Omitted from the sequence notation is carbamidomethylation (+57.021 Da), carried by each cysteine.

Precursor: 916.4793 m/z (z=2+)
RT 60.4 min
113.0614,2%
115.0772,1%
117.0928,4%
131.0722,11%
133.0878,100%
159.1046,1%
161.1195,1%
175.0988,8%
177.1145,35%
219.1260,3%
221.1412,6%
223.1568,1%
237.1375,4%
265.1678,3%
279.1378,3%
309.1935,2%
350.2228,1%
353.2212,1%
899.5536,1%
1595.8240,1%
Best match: VHIENGFIEAFADELK
Confidence: 0.60
Neutral mass: 1830.944 Da
Fragment assignments:
mz,ion
237.1375,b2
219.1260,b2-H2O
350.2228,b3
1595.8240,y14

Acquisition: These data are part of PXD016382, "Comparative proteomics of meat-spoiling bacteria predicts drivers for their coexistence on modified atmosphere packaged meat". Recorded for this sample: material: bacterial cells; medium: meat simulation medium; time: exponential growth phase. Digest: trypsin. The mass spectrometer used was Q Exactive HF-X, with HCD as the fragmentation method.